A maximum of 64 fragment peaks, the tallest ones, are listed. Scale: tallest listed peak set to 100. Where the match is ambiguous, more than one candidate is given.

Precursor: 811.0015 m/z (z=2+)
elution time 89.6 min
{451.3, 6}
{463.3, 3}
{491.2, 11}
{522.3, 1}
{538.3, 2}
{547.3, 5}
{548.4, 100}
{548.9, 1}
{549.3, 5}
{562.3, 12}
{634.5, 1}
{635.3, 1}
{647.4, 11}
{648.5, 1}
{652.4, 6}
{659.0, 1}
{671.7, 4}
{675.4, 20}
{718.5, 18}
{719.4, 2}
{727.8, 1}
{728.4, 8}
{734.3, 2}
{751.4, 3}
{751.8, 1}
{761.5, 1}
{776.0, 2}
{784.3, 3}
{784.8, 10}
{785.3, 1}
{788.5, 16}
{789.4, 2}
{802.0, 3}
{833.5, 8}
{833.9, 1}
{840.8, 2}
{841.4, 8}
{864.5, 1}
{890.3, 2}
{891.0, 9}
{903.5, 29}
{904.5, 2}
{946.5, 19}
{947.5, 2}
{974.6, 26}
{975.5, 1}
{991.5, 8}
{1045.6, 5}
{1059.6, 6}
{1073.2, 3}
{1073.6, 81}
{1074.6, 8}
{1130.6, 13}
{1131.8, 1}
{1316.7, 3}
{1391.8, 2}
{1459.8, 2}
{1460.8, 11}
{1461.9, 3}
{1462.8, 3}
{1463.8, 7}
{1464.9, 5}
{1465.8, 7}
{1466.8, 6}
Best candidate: (+304.21)-WAIIDAVPK(+304.21)
Probability correct: 0.99
Also possible: -
PTMs: a TMTpro tag on the N-terminus and a TMTpro tag on K9 | Monoisotopic mass: 1619.9896 Da | Precursor mass error: -0.7 ppm | Backbone bonds with an ion: 8 of 8 | Source protein: 3-methylmercaptopropionyl-CoA ligase (DmdB) (KY5_3951c, A0A291QB85) | Precursor neutral mass: 1619.988 Da | Residues whose order the peaks leave open: none
Peak annotations:
451.3 y1
463.3 a1
491.2 b1
548.4 y2
562.3 b2
647.4 a3 or y3
675.4 b3
718.5 y4
719.4 y4 M+1
788.5 b4
789.4 b4 M+1
802.0 precursor-H2O^2+
833.5 y5
903.5 b5
904.5 b5 M+1
946.5 y6
947.5 y6 M+1
974.6 b6
975.5 b6 M+1
1045.6 a7
1059.6 y7
1073.6 b7
1074.6 b7 M+1
1130.6 y8
1131.8 y8 M+1

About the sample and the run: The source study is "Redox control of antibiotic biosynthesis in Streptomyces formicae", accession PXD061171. The sample analysed here came from Streptomyces formicae. Experimental condition: material: whole-cell biomass; medium: SFM agar; time: 5 days growth. The peptides result from digestion with trypsin. Instrument: Orbitrap Eclipse; fragmentation: CID. The fragment scans are low resolution (about ±0.5 m/z).